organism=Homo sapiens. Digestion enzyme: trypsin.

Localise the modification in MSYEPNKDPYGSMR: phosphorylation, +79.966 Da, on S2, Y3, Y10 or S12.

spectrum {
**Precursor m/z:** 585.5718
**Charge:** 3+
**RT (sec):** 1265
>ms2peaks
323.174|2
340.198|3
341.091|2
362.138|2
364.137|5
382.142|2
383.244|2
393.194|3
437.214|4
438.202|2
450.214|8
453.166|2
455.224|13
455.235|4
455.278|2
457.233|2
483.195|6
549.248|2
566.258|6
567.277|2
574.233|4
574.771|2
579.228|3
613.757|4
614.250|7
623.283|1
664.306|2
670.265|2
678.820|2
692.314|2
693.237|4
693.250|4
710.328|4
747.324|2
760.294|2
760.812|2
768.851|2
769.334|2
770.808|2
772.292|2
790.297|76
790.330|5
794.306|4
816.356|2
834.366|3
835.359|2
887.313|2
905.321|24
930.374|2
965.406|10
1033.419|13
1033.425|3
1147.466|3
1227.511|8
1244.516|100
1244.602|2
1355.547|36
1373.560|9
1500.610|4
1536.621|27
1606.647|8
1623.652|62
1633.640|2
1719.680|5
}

The modification sits at Y10, so the peptide is MSYEPNKDPY(+79.97)GSMR. The fragment evidence, y3 at 393.194 and y4 at 450.214, agrees with Y10 but not with S12. A fit to y6 at 790.297, y7 at 905.321 and y10 at 1244.516 is obtained with Y10 and not with Y3. Ion(s) y6 at 790.297, y10 at 1244.516 and y12 at 1536.621: match for Y10, no match for S2.

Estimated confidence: high, 99%
Annotated peaks: y10 (1244.516) | y6 (790.297) | y13 (1623.652) | y11-H2O (1355.547) | y12 (1536.621) | y7 (905.321) | internal-PNKD (455.224) | y8 (1033.419) | b8 (965.406) | y11 (1373.560) | y4 (450.214) | y10-NH3 2+ (614.250) | b3-H2O (364.137) | y9 2+ (574.233) | y10-H2O 2+ (613.757) | internal-PNK (340.198) | y3 (393.194) | y9 (1147.466) | internal-PY(+79.97) (341.091) | y7 2+ (453.166) | y7-H2O (887.313) | b3 (382.142) | y6-H2O (772.292) | y12-NH3 2+ (760.294)